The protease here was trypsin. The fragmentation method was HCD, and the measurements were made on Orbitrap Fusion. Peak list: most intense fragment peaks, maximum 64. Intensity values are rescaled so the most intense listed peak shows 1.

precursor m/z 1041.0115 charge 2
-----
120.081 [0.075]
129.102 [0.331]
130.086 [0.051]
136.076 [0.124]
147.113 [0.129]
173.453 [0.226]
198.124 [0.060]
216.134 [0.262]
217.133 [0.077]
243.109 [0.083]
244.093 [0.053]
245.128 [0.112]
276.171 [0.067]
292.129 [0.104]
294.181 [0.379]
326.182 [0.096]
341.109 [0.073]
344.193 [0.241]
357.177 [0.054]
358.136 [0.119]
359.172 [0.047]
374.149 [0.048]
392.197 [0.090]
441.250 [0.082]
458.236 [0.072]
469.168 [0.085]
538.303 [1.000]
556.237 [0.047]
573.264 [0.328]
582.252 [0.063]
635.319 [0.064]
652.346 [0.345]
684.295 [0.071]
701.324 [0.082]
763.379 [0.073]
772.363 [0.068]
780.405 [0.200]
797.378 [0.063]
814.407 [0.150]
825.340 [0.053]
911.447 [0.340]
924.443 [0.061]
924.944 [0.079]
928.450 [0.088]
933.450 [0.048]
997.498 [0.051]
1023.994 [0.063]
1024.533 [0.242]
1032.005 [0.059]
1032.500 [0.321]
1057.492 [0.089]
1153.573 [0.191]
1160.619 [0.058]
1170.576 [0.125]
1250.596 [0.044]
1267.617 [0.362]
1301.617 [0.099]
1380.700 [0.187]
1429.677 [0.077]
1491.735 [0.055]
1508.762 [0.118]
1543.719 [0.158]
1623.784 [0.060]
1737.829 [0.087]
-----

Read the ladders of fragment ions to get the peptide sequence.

Precursor at m/z 1041.0115 and 2+, hence neutral mass 2080.008 Da.

The y ions, taken from the C-terminus, build up from water plus a proton (19.018):
y1 147.113: +128.095 = K
y2 294.181: +147.068 = F
y3 441.250: +147.069 = F
y4 538.303: +97.053 = P
y5 652.346: +114.043 = N
y6 780.405: +128.059 = Q
y7 911.447: +131.042 = M
y8 1024.533: +113.086 = L/I
y9 1153.573: +129.040 = E
y10 1267.617: +114.044 = N
y11 1380.700: +113.083 = L/I
y12 1508.762: +128.062 = Q
y13 1623.784: +115.022 = D
y14 1737.829: +114.045 = N
Remainder from the last y ion to MH+: 343.19 = unidentified residues

The b series goes from the N-terminus, and its starting value is a proton (1.007):
b2 216.134: +215.127 = a mass that would fit K + S
b3 344.193: +128.059 = Q
b4 458.236: +114.043 = N
b5 573.264: +115.028 = D
b6 701.324: +128.060 = Q
b7 814.407: +113.083 = L/I
b8 928.450: +114.043 = N
b9 1057.492: +129.042 = E
b10 1170.576: +113.084 = L/I
b11 1301.617: +131.041 = M
b12 1429.677: +128.060 = Q
b13 1543.719: +114.042 = N

These steps get as far as [215.127 Da]QNDQLNELMQNPFFK, leaving the gaps open. L stands for leucine or isoleucine, which have the same mass.

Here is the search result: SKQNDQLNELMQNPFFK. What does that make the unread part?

SK accounts for the 215.127 gap (calc. 215.127).
Peptide mass: 2080.005 Da (calculated).

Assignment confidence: confident
Fragment matches:
120.08 F immonium
129.10 y1-H2O
130.09 y1-NH3
147.11 y1
198.12 b2-H2O
216.13 b2
217.13 internal PF-CO
243.11 internal QN
244.09 internal DQ
245.13 internal PF
276.17 y2-H2O
294.18 y2
326.18 b3-H2O
344.19 b3
357.18 internal DQL
358.14 internal QND
359.17 internal NPF
374.15 internal MQN
392.20 internal PFF
441.25 y3
458.24 b4
538.30 y4
556.24 b5-NH3
573.26 b5
635.32 y5-NH3
652.35 y5
684.30 b6-NH3
701.32 b6
763.38 y6-NH3
772.36 b13++
780.41 y6
797.38 b7-NH3
814.41 b7
911.45 y7
924.44 y15-H2O++
924.94 y15-H2O++ 13C
928.45 b8
933.45 y15++
997.50 y16++
1024.53 y8
1032.01 p-H2O++
1032.50 p-NH3++
1057.49 b9
1153.57 y9
1170.58 b10
1250.60 y10-NH3
1267.62 y10
1301.62 b11
1380.70 y11
1429.68 b12
1491.74 y12-NH3
1508.76 y12
1543.72 b13
1623.78 y13
1737.83 y14